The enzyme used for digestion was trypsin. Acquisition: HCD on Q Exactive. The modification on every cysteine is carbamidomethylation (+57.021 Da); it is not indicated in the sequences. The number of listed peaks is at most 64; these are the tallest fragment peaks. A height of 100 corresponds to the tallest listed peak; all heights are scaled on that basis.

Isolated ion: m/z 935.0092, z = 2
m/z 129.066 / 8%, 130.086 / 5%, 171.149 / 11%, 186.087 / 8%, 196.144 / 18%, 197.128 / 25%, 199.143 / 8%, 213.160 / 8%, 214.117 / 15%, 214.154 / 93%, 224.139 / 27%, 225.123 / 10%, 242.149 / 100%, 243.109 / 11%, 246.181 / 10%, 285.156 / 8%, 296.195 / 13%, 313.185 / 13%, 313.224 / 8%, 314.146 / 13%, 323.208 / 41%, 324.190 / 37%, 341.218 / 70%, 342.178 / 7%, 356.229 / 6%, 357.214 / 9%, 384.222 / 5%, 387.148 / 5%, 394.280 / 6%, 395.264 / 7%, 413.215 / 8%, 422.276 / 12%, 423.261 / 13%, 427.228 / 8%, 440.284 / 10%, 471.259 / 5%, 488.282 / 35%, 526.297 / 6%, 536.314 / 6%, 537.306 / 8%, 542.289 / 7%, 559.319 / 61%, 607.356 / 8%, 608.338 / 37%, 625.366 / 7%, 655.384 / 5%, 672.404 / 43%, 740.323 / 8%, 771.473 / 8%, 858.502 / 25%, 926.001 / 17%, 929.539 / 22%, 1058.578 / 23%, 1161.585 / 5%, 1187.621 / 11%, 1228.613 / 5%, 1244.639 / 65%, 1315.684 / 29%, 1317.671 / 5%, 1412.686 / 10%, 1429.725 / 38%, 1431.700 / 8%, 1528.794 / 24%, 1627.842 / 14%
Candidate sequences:
1) QIVVNAGEEASVIANQVK: 99%
Modifications: none; Monoisotopic mass: 1868.0003 Da; Matched intensity: 90%; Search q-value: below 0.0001; Observed mass: 1868.004 Da; Residues whose order the peaks leave open: Q1-I2, N15-Q16, V17-K18
Fragment ions: y2 (246.18) | y4 (488.28) | y5 (559.32) | y6 (672.40) | y7 (771.47) | y8 (858.50) | y9 (929.54) | y10 (1058.58) | y11 (1187.62) | y12 (1244.64) | y13 (1315.68) | y14 (1429.73) | y15 (1528.79) | b2 (242.15) | b3 (341.22) | b4 (440.28) | b6 (625.37) | y1-NH3 (130.09) | y3-H2O (356.23) | y3-NH3 (357.21) | y4-NH3 (471.26) | y5-NH3 (542.29) | y14-NH3 (1412.69) | b2-H2O (224.14) | b2-NH3 (225.12) | b3-H2O (323.21) | b3-NH3 (324.19) | b4-H2O (422.28) | b4-NH3 (423.26) | b5-H2O (536.31) | b5-NH3 (537.31) | b6-H2O (607.36) | b6-NH3 (608.34) | a2 (214.15) | a3 (313.22) | prec-H2O^2 (926.00) | internal-AG (129.07) | internal-VV-CO (171.15) | internal-NA (186.09) | internal-VV (199.14) | internal-IV (213.16) | internal-VN (214.12) | internal-NQ (243.11) | internal-VNA (285.16) | internal-VVN (313.19) | internal-ANQ (314.15) | internal-NQV (342.18) | internal-VVNA (384.22) | internal-AGEE (387.15) | internal-ANQV (413.22) | internal-IANQ (427.23)